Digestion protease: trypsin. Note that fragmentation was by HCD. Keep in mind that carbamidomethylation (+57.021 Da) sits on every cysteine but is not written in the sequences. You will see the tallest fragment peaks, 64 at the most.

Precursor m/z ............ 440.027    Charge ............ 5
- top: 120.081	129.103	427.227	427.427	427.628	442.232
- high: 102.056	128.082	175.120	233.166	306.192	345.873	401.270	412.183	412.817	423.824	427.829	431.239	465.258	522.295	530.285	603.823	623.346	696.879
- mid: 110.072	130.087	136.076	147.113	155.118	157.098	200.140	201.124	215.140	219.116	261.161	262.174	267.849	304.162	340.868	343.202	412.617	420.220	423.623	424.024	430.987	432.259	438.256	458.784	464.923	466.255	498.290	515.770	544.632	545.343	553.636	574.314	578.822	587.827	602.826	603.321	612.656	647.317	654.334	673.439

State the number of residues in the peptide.
Peptide length = 18 residues.

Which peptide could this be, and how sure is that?
M[Oxidation]VNDAEKFAEEDKKLKER
Estimated probability: 99%

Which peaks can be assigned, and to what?
102.06 Imm-E, 120.08 Imm-F, 175.12 y1, 219.12 a2, 267.85 y6³⁺, 304.16 y2, 306.19 y7³⁺, 401.27 y6²⁺, 412.18 b4-CH4SO, 427.23 precursor-CH4SO⁵⁺, 427.43 precursor-CH4SO⁵⁺ iso1, 427.63 precursor-CH4SO⁵⁺ iso2, 427.83 precursor-CH4SO⁵⁺ iso3, 432.26 y3, 458.78 y7²⁺, 464.92 y11³⁺, 465.26 y11³⁺ iso1, 545.34 y4, 574.31 y14³⁺, 578.82 y9-H2O²⁺, 587.83 y9²⁺, 612.66 y15³⁺, 623.35 y10²⁺, 673.44 y5, 696.88 y11²⁺

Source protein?
Endoplasmic reticulum chaperone BiP (HSPA5, P11021), residues 541 to 558.

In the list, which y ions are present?
y1, y2, y3, y4, y5, y6, y7, y9, y10, y11, y14 and y15.

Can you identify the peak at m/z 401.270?
m/z 401.270, ion y6²⁺, the last 6 residues (KKLKER), charge 2+.